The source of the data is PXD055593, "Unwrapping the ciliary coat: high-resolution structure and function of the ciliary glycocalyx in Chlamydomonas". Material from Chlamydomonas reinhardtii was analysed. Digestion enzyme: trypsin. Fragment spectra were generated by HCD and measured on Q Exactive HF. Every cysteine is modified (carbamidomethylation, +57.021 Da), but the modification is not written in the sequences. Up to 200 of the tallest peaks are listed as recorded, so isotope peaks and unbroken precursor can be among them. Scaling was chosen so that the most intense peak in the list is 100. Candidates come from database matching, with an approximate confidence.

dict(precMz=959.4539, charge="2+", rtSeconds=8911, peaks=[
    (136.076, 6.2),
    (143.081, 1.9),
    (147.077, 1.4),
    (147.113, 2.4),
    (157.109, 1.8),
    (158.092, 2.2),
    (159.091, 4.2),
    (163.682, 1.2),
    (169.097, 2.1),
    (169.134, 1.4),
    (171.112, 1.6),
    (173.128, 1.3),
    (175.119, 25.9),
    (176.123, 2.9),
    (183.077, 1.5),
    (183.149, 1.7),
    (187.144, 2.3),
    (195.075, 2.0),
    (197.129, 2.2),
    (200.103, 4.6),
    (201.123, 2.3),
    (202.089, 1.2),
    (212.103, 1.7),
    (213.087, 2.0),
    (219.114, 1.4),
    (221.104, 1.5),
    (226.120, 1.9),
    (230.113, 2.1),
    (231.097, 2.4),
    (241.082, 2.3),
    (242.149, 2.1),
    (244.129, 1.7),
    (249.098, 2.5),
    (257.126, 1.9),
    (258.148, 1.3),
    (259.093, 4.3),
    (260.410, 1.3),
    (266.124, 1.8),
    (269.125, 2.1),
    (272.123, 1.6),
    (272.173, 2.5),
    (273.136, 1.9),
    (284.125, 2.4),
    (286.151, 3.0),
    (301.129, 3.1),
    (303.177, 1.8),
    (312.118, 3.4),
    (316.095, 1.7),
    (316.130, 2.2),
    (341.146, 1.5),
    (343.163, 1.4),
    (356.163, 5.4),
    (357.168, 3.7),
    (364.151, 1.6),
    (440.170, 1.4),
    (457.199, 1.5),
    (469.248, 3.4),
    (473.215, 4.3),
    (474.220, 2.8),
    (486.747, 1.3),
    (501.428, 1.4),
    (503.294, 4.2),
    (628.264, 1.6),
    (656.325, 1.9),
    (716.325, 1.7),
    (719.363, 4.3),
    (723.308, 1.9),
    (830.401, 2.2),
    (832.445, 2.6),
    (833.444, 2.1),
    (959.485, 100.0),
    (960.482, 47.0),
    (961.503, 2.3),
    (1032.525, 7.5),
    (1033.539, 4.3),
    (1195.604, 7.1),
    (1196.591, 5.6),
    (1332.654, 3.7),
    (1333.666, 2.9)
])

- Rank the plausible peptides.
  1) EEAQQHYAELSESIQR 0.99

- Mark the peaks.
  y1 = 175.119; y2 = 303.177; y4 = 503.294; y6 = 719.363; y7 = 832.445; y8 = 961.503; y9 = 1032.525; y10 = 1195.604; y11 = 1332.654; y14²⁺ = 830.401; b2 = 259.093; b6 = 723.308; y1-H2O = 157.109; y1-NH3 = 158.092; y2-NH3 = 286.151; b2-H2O = 241.082; b3-H2O = 312.118; b4-H2O = 440.170; a2 = 231.097; int. LS-CO = 173.128; int. AQ = 200.103; int. LS = 201.123; int. IQ = 242.149; int. QQ = 257.126; int. QH = 266.124; int. HY-CO = 273.136; int. HY = 301.129; int. YAE = 364.151; imm. Y = 136.076; y1 iso1 = 176.123; y7 iso1 = 833.444; y11 iso1 = 1333.666

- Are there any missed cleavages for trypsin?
  None present.